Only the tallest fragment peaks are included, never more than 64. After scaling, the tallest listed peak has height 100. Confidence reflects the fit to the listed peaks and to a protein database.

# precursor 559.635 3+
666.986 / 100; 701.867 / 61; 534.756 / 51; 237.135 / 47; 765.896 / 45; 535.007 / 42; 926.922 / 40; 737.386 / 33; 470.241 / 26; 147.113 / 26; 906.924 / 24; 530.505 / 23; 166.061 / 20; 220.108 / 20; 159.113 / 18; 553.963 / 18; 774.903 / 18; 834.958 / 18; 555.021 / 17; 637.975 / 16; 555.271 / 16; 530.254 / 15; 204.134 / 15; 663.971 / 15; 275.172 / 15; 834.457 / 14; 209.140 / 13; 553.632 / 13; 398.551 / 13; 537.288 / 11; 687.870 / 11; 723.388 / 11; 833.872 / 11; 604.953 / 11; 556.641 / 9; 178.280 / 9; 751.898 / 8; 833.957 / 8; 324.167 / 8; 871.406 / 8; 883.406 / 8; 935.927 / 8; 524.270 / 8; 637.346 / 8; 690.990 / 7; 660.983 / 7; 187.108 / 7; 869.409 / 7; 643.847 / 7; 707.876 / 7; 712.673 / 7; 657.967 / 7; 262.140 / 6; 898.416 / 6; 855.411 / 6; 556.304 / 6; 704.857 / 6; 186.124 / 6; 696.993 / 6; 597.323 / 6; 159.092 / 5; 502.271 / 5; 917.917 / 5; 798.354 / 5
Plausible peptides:
1) RSALSSSLRDLSEAGK	0.90
Chemical formula: C68H121N23O26 | Intensity explained: 25% | Measured neutral mass: 1675.883 Da | Order taken from the database: R1-D10, L11-S12
Marked peaks: y1 +K at 147.113; y2 +G at 204.134; y3 +A at 275.172; b10(2+) at 537.288; b12(2+) +LS at 637.346; b13(2+) +E at 701.867; b14(2+) +A at 737.386; b15(2+) +G at 765.896; y2-18 at 186.124; y2-17 at 187.108; y15-18(2+) at 751.898; parent-18(3+) at 553.632; parent-17(3+) at 553.963

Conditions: The study's record names Homo sapiens and Mus musculus. Digestion: trypsin. Recorded with HCD fragmentation (instrument: Orbitrap Fusion Lumos).